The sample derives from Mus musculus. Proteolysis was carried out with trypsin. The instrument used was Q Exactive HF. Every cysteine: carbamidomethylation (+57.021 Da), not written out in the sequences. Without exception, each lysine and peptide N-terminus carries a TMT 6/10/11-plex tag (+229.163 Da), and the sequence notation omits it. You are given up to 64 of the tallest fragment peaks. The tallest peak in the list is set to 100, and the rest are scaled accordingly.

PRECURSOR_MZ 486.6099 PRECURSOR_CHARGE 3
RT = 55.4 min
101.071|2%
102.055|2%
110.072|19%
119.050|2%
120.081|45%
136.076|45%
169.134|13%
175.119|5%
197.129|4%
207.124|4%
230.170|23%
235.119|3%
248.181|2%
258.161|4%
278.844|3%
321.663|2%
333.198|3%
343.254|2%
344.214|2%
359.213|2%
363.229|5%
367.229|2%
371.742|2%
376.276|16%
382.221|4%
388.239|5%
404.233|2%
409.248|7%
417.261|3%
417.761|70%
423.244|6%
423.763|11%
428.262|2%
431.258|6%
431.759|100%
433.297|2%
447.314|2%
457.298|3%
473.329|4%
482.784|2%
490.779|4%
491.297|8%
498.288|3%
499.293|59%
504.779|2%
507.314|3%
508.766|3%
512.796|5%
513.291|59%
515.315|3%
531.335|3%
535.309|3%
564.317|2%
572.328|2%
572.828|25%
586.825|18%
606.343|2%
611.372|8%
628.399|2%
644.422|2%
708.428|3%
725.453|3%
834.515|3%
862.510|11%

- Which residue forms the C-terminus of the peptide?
  Residue: alanine (A).

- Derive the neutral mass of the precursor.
  It comes to 1456.808 Da, via (m/z − 1.00728) × 3.

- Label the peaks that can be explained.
  359.213	b1 +E
515.315	b2 +R
258.161	b2^2
628.399	b3 +L
725.453	b4 +P
363.229	b4^2
862.510	b5 +H
431.759	b5^2
513.291	b6^2 +Y
586.825	b7^2 +F
498.288	b2-NH3
611.372	b3-NH3
708.428	b4-NH3
423.244	b5-NH3^2
504.779	b6-NH3^2
834.515	a5
169.134	int PV-CO
197.129	int PV
207.124	int PH-CO
235.119	int PH
102.055	immonium E
110.072	immonium H
120.081	immonium F
136.076	immonium Y
230.170	cleaved tag

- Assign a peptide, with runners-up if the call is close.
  {"ERLPHYFPVA": "99%"}

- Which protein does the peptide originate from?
  ADP-ribose glycohydrolase MACROD1 (Macrod1, Q922B1), residues 314 to 323.